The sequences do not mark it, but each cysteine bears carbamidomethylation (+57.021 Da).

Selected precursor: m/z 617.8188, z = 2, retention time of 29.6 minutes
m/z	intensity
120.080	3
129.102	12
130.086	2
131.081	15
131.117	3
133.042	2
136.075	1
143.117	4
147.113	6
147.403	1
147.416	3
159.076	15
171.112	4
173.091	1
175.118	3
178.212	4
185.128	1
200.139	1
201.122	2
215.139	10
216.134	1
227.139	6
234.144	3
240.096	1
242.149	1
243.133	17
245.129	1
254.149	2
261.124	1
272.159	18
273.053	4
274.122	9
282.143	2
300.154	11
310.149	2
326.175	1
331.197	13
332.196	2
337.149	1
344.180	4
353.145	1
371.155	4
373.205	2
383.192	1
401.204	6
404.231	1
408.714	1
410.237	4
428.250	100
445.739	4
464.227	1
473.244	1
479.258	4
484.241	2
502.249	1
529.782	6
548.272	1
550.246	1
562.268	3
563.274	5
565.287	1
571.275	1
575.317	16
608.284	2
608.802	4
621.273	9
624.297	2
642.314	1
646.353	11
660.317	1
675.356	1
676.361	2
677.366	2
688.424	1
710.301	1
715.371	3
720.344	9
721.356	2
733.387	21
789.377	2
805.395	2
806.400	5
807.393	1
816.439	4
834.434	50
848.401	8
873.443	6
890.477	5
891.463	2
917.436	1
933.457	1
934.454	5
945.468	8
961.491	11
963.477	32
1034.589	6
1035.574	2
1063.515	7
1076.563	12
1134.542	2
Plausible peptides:
1) SALETSAFPPSK [99%]
PTMs: none
Calculated mass: 1233.6241 Da
Intensity explained: 68%
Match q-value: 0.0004
Precursor neutral mass: 1233.623 Da
Peak identities: {"y4": 428.25, "y8": 834.43, "y9": 963.48, "y7": 733.39, "b3": 272.16, "LE internal": 243.13, "y5": 575.32, "b2": 159.08, "a2": 131.08, "y3": 331.20, "y10": 1076.56, "y1-H2O": 129.10, "y6": 646.35, "LE-CO internal": 215.14, "y9-H2O": 945.47, "y10-H2O²⁺": 529.78, "y1": 147.11, "b4": 401.20, "LET internal": 344.18, "y4-H2O": 410.24, "Imm-F": 120.08, "y7-H2O": 715.37, "y2": 234.14, "a4": 373.21, "y3+i": 332.20, "y1-NH3": 130.09, "b8-H2O": 789.38, "PPS internal": 282.14, "b3-H2O": 254.15, "b5-H2O": 484.24, "y8-H2O²⁺": 408.71, "AL internal": 185.13, "b8": 807.39, "b6-H2O": 571.28, "b5": 502.25, "b7-H2O": 642.31, "b4-H2O": 383.19, "y2-H2O": 216.13, "b7": 660.32, "FP internal": 245.13, "LET-H2O internal": 326.18}

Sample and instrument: Experimental condition: run type: standard; material: synthetic tryptic peptide pool. The measurements used Orbitrap Fusion ETD as the mass spectrometer and HCD for fragmentation. Source: synthetic peptides.